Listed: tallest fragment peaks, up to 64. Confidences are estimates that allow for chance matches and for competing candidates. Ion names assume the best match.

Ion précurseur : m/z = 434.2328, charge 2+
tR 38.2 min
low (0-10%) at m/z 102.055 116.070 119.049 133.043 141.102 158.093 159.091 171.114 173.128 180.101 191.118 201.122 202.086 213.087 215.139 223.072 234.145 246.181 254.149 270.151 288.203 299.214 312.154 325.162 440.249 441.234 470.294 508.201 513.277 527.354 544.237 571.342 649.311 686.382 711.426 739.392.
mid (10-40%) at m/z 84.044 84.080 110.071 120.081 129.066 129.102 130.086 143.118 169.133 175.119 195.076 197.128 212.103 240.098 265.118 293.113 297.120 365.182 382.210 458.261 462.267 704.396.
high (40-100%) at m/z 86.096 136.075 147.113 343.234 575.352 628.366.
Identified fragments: [(147.113, "y1"), (246.181, "y2"), (343.234, "y3"), (458.261, "y4"), (571.342, "y5"), (628.366, "y6"), (240.098, "b2"), (297.120, "b3"), (129.102, "y1-H2O"), (130.086, "y1-NH3"), (440.249, "y4-H2O"), (441.234, "y4-NH3"), (739.392, "y7-NH3"), (223.072, "b2-NH3"), (508.201, "b5-NH3"), (84.044, "a1"), (212.103, "a2"), (143.118, "GI-CO internal"), (169.133, "PV-CO internal"), (171.114, "GI internal"), (197.128, "PV internal"), (213.087, "DP internal"), (312.154, "DPV internal"), (84.080, "imm(K-NH3)"), (86.096, "imm(L/I)")]
Best match: [-17.0265]-QQGIDPVK (firm)
Modified residues: cyclisation to pyroglutamate on the N-terminus
Monoisotopic mass: 866.4498 Da
Precursor mass error: +1.5 ppm
Matched intensity: 53%
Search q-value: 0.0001

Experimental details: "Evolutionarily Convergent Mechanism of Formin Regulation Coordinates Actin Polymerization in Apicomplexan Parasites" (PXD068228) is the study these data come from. The sample was sourced from Toxoplasma gondii ME49. Sample details: strain: ME49; extract: in-gel tryptic digest. Enzymatic digestion was performed using trypsin. Acquisition instrument: Orbitrap Eclipse.